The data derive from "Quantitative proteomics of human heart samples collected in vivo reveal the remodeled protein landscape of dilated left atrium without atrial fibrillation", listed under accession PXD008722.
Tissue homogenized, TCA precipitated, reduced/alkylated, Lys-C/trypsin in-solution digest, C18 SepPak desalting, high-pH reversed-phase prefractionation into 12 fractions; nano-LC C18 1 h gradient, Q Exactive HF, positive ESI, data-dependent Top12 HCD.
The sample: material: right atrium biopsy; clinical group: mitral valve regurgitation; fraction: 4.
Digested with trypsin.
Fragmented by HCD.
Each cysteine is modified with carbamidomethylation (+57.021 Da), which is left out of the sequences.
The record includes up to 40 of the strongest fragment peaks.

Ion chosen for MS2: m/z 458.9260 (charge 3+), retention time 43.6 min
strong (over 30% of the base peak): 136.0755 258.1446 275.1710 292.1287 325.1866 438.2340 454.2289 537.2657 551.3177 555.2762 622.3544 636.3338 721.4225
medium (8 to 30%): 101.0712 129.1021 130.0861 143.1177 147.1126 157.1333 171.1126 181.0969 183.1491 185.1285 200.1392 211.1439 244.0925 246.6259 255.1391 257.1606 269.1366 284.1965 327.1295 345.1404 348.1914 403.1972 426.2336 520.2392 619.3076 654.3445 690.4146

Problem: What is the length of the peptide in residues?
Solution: 12 residues in total.

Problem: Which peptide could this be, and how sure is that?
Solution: PLNETVVALYQK
Conf.: confident, 99%

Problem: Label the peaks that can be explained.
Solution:
101.07 immonium Q
129.10 y1-H2O
130.09 y1-NH3
136.08 immonium Y
143.12 internal VA-CO
147.11 y1
157.13 internal AL-CO
171.11 internal VA
183.15 a2
185.13 internal AL
211.14 b2
244.09 internal NE
257.16 y2-H2O
258.14 y2-NH3
275.17 y2
284.20 internal VAL
292.13 internal YQ
325.19 b3
327.13 internal NET-H2O
345.14 internal NET
348.19 internal ALY
426.23 a4
438.23 y3
454.23 b4
537.27 b5-H2O
551.32 y4
555.28 b5
622.35 y5
636.33 b6-H2O
654.34 b6
721.42 y6

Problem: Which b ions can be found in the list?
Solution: b2, b3, b4, b5 and b6.

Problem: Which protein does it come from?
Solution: Myosin-6 (MYH6, P13533), residues 601 to 612.